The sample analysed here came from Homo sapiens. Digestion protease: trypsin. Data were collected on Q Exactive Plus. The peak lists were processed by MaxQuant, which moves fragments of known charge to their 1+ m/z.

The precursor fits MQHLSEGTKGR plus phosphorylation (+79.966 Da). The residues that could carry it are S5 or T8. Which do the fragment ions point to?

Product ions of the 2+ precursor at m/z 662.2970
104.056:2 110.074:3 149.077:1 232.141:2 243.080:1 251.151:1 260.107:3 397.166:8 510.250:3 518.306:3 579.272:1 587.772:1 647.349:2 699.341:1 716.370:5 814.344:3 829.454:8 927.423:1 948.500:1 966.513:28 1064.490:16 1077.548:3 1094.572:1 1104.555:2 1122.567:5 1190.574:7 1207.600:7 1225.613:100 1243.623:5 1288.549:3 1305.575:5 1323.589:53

S5 is the modified position, so the peptide reads MQHLS[+79.9663]EGTKGR. On the basis of y5+ at 518.306 and y6+ at 647.349, the site that fits is S5, not T8.

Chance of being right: 0.99
Ion assignments: 232.141 y2+ | 243.080 b2-NH3+ | 260.107 b2+ | 397.166 b3+ | 510.250 b4+ | 518.306 y5+ | 579.272 b5-H3PO4+ | 587.772 y10-H2O++ | 647.349 y6+ | 716.370 y7-H3PO4+ | 814.344 y7+ | 829.454 y8-H3PO4+ | 927.423 y8+ | 966.513 y9-H3PO4+ | 1064.490 y9+ | 1094.572 y10-H3PO4+ | 1323.589 prec+